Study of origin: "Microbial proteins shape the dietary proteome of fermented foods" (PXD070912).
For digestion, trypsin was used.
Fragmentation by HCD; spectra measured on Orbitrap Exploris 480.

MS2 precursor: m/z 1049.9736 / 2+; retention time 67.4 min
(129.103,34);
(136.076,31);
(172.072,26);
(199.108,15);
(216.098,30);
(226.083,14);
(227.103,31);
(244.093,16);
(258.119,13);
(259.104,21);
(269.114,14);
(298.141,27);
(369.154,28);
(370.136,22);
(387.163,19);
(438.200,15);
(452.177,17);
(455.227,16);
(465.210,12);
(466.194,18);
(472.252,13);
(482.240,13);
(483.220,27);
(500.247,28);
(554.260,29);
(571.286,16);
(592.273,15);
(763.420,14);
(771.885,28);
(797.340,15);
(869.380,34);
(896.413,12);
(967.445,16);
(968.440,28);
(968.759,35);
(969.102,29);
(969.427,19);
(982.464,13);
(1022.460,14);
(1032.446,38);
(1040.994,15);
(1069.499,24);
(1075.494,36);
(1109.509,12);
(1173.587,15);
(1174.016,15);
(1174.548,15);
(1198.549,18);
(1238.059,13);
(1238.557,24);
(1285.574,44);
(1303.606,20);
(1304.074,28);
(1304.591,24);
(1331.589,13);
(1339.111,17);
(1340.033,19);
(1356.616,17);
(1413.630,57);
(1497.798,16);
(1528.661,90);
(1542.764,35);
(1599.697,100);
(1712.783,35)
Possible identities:
1. GNSQLADGASESLHVSNYSY | 99%
Modified residues: none
Chemical formula: C88H131N25O35
Theoretical neutral mass: 2097.9239 Da
Explained intensity: 51%
Peaks accounted for: Y immonium 136.076, b2 172.072, internal SQ 216.098, internal ADG 244.093, b3 259.104, y2 269.114, b4-H2O 369.154, b4-NH3 370.136, b4 387.163, internal SNYS 452.177, a5 472.252, b5-H2O 482.240, b5-NH3 483.220, b5 500.247, b6-NH3 554.260, b6 571.286, b9-NH3 797.340, y7 869.380, y8 982.464, y9 1069.499, y10 1198.549, y11 1285.574, y12 1356.616, y13 1413.630, y14 1528.661, y15 1599.697, y16 1712.783